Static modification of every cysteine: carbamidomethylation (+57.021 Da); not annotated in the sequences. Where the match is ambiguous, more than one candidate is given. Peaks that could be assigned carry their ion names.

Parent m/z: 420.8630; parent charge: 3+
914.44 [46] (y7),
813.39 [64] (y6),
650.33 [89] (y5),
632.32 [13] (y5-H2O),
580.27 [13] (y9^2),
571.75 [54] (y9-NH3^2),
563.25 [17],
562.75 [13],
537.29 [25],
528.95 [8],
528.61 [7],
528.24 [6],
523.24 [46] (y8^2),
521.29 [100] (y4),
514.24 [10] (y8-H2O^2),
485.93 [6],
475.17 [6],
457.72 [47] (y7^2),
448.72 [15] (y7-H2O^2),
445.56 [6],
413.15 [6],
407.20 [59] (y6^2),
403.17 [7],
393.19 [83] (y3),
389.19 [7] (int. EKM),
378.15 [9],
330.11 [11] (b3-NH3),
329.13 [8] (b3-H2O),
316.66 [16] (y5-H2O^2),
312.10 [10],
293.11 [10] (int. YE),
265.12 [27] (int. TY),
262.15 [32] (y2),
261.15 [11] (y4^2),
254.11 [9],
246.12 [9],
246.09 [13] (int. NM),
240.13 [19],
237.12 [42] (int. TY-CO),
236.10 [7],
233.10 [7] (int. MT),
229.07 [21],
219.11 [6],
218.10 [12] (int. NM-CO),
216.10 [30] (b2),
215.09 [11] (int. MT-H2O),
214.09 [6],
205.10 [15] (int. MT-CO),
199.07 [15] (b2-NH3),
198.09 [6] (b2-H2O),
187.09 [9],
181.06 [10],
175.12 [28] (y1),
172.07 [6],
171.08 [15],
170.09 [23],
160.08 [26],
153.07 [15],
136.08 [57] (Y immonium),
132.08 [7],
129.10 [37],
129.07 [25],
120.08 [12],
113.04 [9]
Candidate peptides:
#1 TNMTYEKMSR	firm
Modifications: none; Calculated monoisotopic mass: 1259.5638 Da; Cleavages seen: 9 of 9; Source protein: Transcription factor ETV6 (ETV6, P41212); Protein positions: 387-396; Organism: Homo sapiens

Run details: Sampled organism(s): Homo sapiens. Digested with trypsin. The data were collected using HCD fragmentation.